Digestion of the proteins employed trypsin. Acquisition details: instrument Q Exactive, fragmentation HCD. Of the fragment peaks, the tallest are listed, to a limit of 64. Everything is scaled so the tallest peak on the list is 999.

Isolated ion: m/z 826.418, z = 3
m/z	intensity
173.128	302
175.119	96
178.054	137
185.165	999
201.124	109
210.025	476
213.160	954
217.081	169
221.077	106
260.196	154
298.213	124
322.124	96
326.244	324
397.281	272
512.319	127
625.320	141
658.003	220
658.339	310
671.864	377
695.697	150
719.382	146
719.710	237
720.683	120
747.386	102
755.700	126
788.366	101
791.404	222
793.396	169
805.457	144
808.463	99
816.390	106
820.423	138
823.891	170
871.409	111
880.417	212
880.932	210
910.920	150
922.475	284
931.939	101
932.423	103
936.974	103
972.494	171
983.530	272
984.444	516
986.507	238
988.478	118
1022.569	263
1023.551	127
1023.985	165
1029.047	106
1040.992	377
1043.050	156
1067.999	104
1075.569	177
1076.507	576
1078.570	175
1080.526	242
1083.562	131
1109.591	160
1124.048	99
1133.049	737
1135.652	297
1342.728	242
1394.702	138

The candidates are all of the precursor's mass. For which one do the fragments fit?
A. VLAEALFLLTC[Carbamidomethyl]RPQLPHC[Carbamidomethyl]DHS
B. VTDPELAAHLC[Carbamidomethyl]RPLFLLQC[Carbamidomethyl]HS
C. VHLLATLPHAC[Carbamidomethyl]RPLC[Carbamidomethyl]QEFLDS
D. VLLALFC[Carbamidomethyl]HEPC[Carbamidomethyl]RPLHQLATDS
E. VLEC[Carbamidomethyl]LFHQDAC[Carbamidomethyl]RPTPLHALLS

D, which is VLLALFC[Carbamidomethyl]HEPC[Carbamidomethyl]RPLHQLATDS. Per candidate, the matched b and y ions number 2 for A, 1 for B, 1 for C, 15 for D and 2 for E.

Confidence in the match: confident, 99%
Marked peaks: 185.165 is a2; 213.160 is b2; 217.081 is int TD; 221.077 is y2; 298.213 is int LLA; 322.124 is y3; 326.244 is b3; 397.281 is b4; 755.700 is y19+++; 793.396 is y20+++; 820.423 is parent-H2O+++; 910.920 is y15++; 922.475 is b15++; 984.444 is y16++; 986.507 is b16++; 1040.992 is y17++; 1043.050 is b17++; 1067.999 is y18-NH3++; 1076.507 is y18++; 1078.570 is b18++; 1083.562 is b9; 1124.048 is y19-H2O++; 1133.049 is y19++